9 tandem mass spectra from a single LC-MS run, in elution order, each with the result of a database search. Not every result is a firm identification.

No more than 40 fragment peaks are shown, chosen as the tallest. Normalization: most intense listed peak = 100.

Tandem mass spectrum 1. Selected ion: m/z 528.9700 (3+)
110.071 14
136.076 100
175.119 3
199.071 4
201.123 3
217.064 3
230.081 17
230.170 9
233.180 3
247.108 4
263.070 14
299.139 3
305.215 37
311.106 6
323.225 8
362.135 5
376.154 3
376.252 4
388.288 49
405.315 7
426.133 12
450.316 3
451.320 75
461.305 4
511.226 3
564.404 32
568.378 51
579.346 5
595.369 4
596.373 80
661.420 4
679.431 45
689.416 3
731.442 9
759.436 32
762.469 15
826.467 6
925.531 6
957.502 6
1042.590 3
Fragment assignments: [(451.320, "y1 +K[TMTpro]"), (564.404, "y2 +L"), (679.431, "y3 +D"), (826.467, "y4 +M[Oxidation]"), (596.373, "b2 +K[TMTpro]Y"), (759.436, "b3 +Y"), (661.420, "y3-H2O"), (762.469, "y4-CH4SO"), (925.531, "y5-CH4SO"), (579.346, "b2-NH3"), (957.502, "b5-CH4SO"), (405.315, "a1"), (568.378, "a2"), (731.442, "a3"), (263.070, "M[Oxidation]D internal"), (311.106, "YM[Oxidation] internal"), (376.154, "M[Oxidation]DL internal"), (426.133, "YM[Oxidation]D internal"), (136.076, "Y immonium"), (305.215, "intact tag")]
Leading candidate: K[TMTpro]YYM[Oxidation]DLK[TMTpro]
Est. probability: 85%
Close rivals: none close
Mods: a TMTpro tag on K1, oxidation on M4 and a TMTpro tag on K7
Formula: C61[13C]14H119N11[15N]4O19S
Matched intensity: 79%
Backbone bonds with an ion: 5 of 6
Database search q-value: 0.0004
Observed mass: 1583.888 Da

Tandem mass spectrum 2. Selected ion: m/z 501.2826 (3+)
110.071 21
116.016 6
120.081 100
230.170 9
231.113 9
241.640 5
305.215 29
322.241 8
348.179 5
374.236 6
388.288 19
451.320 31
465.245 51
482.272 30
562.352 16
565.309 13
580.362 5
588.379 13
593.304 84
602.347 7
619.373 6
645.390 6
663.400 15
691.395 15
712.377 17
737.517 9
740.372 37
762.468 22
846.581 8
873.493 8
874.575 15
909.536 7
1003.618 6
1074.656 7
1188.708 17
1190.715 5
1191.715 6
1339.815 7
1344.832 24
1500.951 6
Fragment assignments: [(451.320, "y1 +K[TMTpro]"), (580.362, "y2 +E"), (663.400, "y3 +T[Dehydrated]"), (762.468, "y4 +V"), (909.536, "y5 +F"), (465.245, "b1 +[TMTpro]-C[Carbamidomethyl]"), (593.304, "b2 +Q"), (740.372, "b3 +F"), (562.352, "y2-H2O"), (645.390, "y3-H2O"), (565.309, "a2"), (712.377, "a3"), (120.081, "F immonium"), (305.215, "intact tag")]
Leading candidate: [TMTpro]-C[Carbamidomethyl]QFVT[Dehydrated]EK[TMTpro]
Est. probability: 85%
Close rivals: none close
Mods: a TMTpro tag on the N-terminus, carbamidomethylation on C1, dehydration on T5 and a TMTpro tag on K7
Formula: C55[13C]14H110N12[15N]4O18S
Matched intensity: 61%
Backbone bonds with an ion: 6 of 6
Species: Rattus norvegicus
Observed mass: 1500.826 Da

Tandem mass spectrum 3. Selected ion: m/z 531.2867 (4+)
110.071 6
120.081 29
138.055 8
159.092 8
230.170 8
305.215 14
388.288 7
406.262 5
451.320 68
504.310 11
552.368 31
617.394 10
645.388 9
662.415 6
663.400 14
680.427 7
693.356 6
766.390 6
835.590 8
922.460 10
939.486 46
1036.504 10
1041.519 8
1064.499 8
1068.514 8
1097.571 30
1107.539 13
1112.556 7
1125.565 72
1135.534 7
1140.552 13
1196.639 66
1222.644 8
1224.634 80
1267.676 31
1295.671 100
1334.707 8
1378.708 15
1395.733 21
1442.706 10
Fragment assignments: [(451.320, "y1 +K[TMTpro]"), (552.368, "y2 +T"), (680.427, "y3 +Q"), (406.262, "b1 +[TMTpro]-T"), (939.486, "b5"), (1125.565, "b6 +W"), (1224.634, "b7 +V"), (1295.671, "b8 +A"), (1442.706, "b9 +M[Oxidation]"), (662.415, "y3-H2O"), (663.400, "y3-NH3"), (922.460, "b5-NH3"), (1378.708, "b9-CH4SO"), (1097.571, "a6"), (1196.639, "a7"), (1267.676, "a8"), (120.081, "F immonium"), (159.092, "W immonium"), (305.215, "intact tag")]
Leading candidate: [TMTpro]-TFDRDWVAM[Oxidation]QTK[TMTpro]
Est. probability: 99%
Close rivals: none close
Mods: a TMTpro tag on the N-terminus, oxidation on M9 and a TMTpro tag on K12
Formula: C82[13C]14H150N20[15N]4O27S
Matched intensity: 77%
Backbone bonds with an ion: 8 of 11
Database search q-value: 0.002
Observed mass: 2121.118 Da

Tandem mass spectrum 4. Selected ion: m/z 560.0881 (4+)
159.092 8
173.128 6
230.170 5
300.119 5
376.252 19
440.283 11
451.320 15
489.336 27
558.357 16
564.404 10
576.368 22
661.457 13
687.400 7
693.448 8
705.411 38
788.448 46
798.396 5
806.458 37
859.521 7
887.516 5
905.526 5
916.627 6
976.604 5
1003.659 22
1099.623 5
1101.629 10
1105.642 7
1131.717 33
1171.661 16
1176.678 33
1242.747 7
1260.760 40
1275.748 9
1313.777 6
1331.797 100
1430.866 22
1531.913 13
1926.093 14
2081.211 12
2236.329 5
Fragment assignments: [(451.320, "y1 +K[TMTpro]"), (564.404, "y2 +L"), (661.457, "y3 +P"), (916.627, "y5 +VR"), (1003.659, "y6 +S"), (1131.717, "y7 +Q"), (1260.760, "y8 +E"), (1331.797, "y9 +A"), (1430.866, "y10 +V"), (1531.913, "y11 +T"), (376.252, "b1 +[TMTpro]-A"), (489.336, "b2 +L"), (576.368, "b3 +S"), (705.411, "b4 +E"), (806.458, "b5 +T"), (905.526, "b6 +V"), (1242.747, "y8-H2O"), (1313.777, "y9-H2O"), (558.357, "b3-H2O"), (687.400, "b4-H2O"), (887.516, "b6-H2O"), (2236.329, "precursor")]
Leading candidate: [TMTpro]-ALSETVAEQSVRPLK[TMTpro] selected as M+1
Est. probability: 90%
Close rivals: none close
Mods: a TMTpro tag on the N-terminus and a TMTpro tag on K15
Formula: C86[13C]14H172N22[15N]4O30
Matched intensity: 69%
Backbone bonds with an ion: 13 of 14
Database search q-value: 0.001
Species: Rattus norvegicus
Observed mass: 2236.323 Da (M+1 peak)

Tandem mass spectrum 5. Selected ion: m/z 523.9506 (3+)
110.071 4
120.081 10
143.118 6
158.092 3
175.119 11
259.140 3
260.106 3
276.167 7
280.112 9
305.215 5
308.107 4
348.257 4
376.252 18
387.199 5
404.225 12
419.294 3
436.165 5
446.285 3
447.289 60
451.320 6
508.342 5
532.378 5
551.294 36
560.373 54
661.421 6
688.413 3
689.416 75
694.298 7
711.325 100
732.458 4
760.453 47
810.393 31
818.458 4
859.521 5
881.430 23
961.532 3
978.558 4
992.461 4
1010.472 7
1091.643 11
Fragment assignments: [(175.119, "y1 +R"), (276.167, "y2 +T"), (404.225, "y3 +Q"), (551.294, "y4 +F"), (711.325, "y5 +C[Carbamidomethyl]"), (810.393, "y6 +V"), (881.430, "y7 +A"), (1010.472, "y8 +E"), (376.252, "b1 +[TMTpro]-A"), (447.289, "b2 +A"), (560.373, "b3 +L"), (689.416, "b4 +E"), (760.453, "b5 +A"), (859.521, "b6 +V"), (158.092, "y1-NH3"), (259.140, "y2-NH3"), (387.199, "y3-NH3"), (694.298, "y5-NH3"), (992.461, "y8-H2O"), (348.257, "a1"), (419.294, "a2"), (532.378, "a3"), (661.421, "a4"), (732.458, "a5"), (260.106, "VC[Carbamidomethyl] internal"), (280.112, "C[Carbamidomethyl]F-CO internal"), (308.107, "C[Carbamidomethyl]F internal"), (436.165, "C[Carbamidomethyl]FQ internal"), (120.081, "F immonium"), (305.215, "intact tag")]
Leading candidate: [TMTpro]-AALEAVC[Carbamidomethyl]FQTR
Est. probability: 99%
Close rivals: none close
Mods: a TMTpro tag on the N-terminus and carbamidomethylation on C7
Formula: C62[13C]7H113N17[15N]2O20S
Matched intensity: 92%
Backbone bonds with an ion: 10 of 10
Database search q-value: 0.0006
Observed mass: 1568.830 Da

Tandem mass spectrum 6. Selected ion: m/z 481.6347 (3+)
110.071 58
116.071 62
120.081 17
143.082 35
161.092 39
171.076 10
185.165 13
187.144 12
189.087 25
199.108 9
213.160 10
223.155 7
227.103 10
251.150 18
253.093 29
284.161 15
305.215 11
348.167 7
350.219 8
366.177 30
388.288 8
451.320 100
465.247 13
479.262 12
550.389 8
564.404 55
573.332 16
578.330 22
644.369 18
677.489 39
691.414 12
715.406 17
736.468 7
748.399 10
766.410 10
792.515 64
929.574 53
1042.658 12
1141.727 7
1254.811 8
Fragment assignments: [(451.320, "y1 +K[TMTpro]"), (564.404, "y2 +L"), (677.489, "y3 +L"), (792.515, "y4 +D"), (929.574, "y5 +H"), (1042.658, "y6 +L"), (1141.727, "y7 +V"), (1254.811, "y8 +L"), (189.087, "b2 +ST"), (766.410, "b7"), (171.076, "b2-H2O"), (284.161, "b3-H2O"), (748.399, "b7-H2O"), (161.092, "a2"), (185.165, "LV-CO internal"), (213.160, "LV internal"), (223.155, "LH-CO internal"), (251.150, "LH internal"), (253.093, "HD internal"), (350.219, "VLH internal"), (366.177, "LHD internal"), (465.247, "VLHD internal"), (479.262, "LHDL internal"), (110.071, "H immonium"), (305.215, "intact tag")]
Leading candidate: STLVLHDLLK[TMTpro]
Est. probability: 99%
Close rivals: none close
Mods: a TMTpro tag on K10
Formula: C60[13C]7H116N14[15N]2O18
Matched intensity: 72%
Backbone bonds with an ion: 8 of 9
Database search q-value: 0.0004
Observed mass: 1441.882 Da

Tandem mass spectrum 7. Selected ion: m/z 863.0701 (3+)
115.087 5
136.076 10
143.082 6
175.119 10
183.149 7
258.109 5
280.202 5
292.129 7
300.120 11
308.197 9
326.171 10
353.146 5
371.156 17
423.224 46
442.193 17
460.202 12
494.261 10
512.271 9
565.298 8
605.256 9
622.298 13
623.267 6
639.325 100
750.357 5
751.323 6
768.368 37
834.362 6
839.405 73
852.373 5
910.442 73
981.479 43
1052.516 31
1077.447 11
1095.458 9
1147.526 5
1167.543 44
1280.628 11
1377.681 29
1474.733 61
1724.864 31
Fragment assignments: [(175.119, "y1 +R"), (639.325, "y5"), (768.368, "y6 +E"), (839.405, "y7 +A"), (910.442, "y8 +A"), (981.479, "y9 +A"), (1052.516, "y10 +A"), (1167.543, "y11 +D"), (1280.628, "y12 +I"), (1377.681, "y13 +P"), (1474.733, "y14 +P"), (460.202, "b5"), (623.267, "b6 +Y"), (751.323, "b7 +Q"), (852.373, "b8 +T"), (622.298, "y5-NH3"), (750.357, "y6-H2O"), (300.120, "b3-H2O"), (371.156, "b4-H2O"), (442.193, "b5-H2O"), (605.256, "b6-H2O"), (834.362, "b8-H2O"), (1095.458, "b11-H2O"), (115.087, "AA-CO internal"), (143.082, "AA internal"), (258.109, "DAA internal"), (292.129, "YQ internal"), (308.197, "PPI internal"), (326.171, "PID internal"), (423.224, "PPID internal"), (494.261, "PPIDA internal"), (565.298, "PPIDAA internal"), (136.076, "Y immonium")]
Leading candidate: ESTAAYQTSSSPPIDAAAAEPYGFR
Est. probability: 99%
Close rivals: none close
Mods: none
Formula: C113H167N29O41
Matched intensity: 91%
Backbone bonds with an ion: 15 of 24
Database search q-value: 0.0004
Species: Rattus norvegicus
Observed mass: 2586.188 Da

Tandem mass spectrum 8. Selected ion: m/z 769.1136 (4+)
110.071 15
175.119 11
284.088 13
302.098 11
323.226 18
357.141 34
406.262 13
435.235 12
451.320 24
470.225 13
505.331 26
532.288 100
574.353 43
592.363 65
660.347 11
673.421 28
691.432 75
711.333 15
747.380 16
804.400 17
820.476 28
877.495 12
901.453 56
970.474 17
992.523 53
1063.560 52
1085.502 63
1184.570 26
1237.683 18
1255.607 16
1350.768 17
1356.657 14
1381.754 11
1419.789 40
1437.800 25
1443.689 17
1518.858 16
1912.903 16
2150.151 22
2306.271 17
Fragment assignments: [(175.119, "y1 +R"), (435.235, "y3 +PY"), (532.288, "y4 +P"), (660.347, "y5 +Q"), (747.380, "y6 +S"), (804.400, "y7 +G"), (901.453, "y8 +P"), (406.262, "b1 +[TMTpro]-T"), (505.331, "b2 +V"), (592.363, "b3 +S"), (691.432, "b4 +V"), (820.476, "b5 +E"), (877.495, "b6 +G"), (992.523, "b7 +D"), (1063.560, "b8 +A"), (970.474, "y9-H3PO4"), (1085.502, "y10-H3PO4"), (1184.570, "y11-H3PO4"), (1255.607, "y12-H3PO4"), (1356.657, "y13-H3PO4"), (1443.689, "y14-H3PO4"), (1912.903, "y19-H3PO4"), (574.353, "b3-H2O"), (673.421, "b4-H2O"), (284.088, "EGD-H2O internal"), (302.098, "EGD internal"), (357.141, "PGSD internal"), (470.225, "PGSDL internal")]
Leading candidate: [TMTpro]-TVSVEGDAPGSDLSTAVDS[Phospho]PGSQPPYR
Est. probability: 99%
Close rivals: none close
Mods: a TMTpro tag on the N-terminus and phosphorylation on S19
Formula: C121[13C]7H203N32[15N]2O51P
Matched intensity: 78%
Backbone bonds with an ion: 15 of 26
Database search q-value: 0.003
Species: Rattus norvegicus
Observed mass: 3072.425 Da

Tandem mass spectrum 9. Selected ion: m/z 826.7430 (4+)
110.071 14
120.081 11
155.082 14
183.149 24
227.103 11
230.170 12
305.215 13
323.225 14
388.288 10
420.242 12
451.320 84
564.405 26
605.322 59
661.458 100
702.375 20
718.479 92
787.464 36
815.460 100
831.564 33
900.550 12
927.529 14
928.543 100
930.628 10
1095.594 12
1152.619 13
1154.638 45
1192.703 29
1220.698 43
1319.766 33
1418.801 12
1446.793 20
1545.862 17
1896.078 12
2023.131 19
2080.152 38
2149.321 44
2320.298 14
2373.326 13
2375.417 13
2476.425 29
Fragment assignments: [(451.320, "y1 +K[TMTpro]"), (564.405, "y2 +I"), (661.458, "y3 +P"), (718.479, "y4 +G"), (831.564, "y5 +L"), (930.628, "y6 +V"), (900.550, "y20^3"), (420.242, "b1 +[TMTpro]-D"), (605.322, "b3 +QG"), (702.375, "b4 +P"), (815.460, "b5 +I"), (928.543, "b6 +L"), (1154.638, "b8 +PE"), (1896.078, "b12"), (1418.801, "b22-NH3^2"), (787.464, "a5"), (155.082, "GP internal"), (227.103, "PE internal"), (927.529, "PPK[TMTpro]N[Deamidated]QG internal"), (305.215, "intact tag")]
Leading candidate: [TMTpro]-DQGPILPEPPK[TMTpro]N[Deamidated]QGPPVVLGPIK[TMTpro]
Est. probability: 80%
Close rivals: [TMTpro]-DQGPILPEPPK[TMTpro]NQ[Deamidated]GPPVVLGPIK[TMTpro] (confidence 5%)
Species: Rattus norvegicus
Observed mass: 3302.943 Da

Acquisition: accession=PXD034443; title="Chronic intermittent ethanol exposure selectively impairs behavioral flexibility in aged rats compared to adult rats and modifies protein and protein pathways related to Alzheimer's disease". The sample was prepared from Rattus norvegicus. Experimental condition: material: hippocampus; time: young adult (8 weeks old at start); tmt mix: ethanol gavage and water gavage rats; fraction: 5. Protease for the digest: trypsin. Run on Q Exactive HF.